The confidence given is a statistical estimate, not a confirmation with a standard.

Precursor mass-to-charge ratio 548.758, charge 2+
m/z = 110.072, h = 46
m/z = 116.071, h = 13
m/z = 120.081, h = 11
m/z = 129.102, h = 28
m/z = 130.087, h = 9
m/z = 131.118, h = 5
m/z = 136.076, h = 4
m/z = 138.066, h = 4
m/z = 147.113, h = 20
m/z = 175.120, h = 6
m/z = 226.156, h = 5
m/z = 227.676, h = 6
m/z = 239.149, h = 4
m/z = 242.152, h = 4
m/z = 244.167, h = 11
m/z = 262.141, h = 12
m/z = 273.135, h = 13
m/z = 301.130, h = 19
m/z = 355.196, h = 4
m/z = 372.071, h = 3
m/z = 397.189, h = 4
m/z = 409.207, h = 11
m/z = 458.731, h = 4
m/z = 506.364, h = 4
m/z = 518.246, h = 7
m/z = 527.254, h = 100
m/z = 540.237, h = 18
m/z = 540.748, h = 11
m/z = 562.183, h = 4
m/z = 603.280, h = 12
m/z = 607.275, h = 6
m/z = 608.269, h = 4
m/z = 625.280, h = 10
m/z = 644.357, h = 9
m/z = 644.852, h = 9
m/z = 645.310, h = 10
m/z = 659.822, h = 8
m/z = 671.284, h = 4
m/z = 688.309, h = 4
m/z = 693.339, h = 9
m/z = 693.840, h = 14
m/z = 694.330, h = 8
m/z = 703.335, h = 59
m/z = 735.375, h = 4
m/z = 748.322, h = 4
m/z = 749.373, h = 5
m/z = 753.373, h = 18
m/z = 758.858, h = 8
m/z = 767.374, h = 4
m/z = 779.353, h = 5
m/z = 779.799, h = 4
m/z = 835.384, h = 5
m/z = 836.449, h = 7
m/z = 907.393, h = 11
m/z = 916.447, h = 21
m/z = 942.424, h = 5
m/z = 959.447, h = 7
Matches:
  HYK(carb)TDFDK	85%
  none of these	15%
Formula: C49H69N13O16 | Matched intensity: 36% | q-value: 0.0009 | Protein match: Isocitrate dehydrogenase [NADP], mitochondrial (IDH2, P48735) | Taxon: Homo sapiens | Observed mass: 1095.501 Da | Residues the ladder does not order: T4-D5
What each peak is: imm. H at 110.072; imm. F at 120.081; y1-H2O at 129.102; y1-NH3 at 130.087; imm. Y at 136.076; y1 at 147.113; y2 at 262.141; a2 at 273.135; b2 at 301.130; y3 at 409.207; p-NH3^2+ at 540.237; y5-H2O at 607.275; y5 at 625.280; b5-NH3 at 671.284; b5 at 688.309; y6-NH3 at 779.353; b6 at 835.384; y7-NH3 at 942.424; y7 at 959.447

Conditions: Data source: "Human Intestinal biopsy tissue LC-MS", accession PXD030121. The sample was prepared from Homo sapiens. The sample: material: colon biopsy tissue; clinical group: severe ulcerative colitis; treatment: none (no infliximab history). Peptides were generated by digestion with trypsin. The fragmentation method was HCD, and the measurements were made on Orbitrap Exploris 480.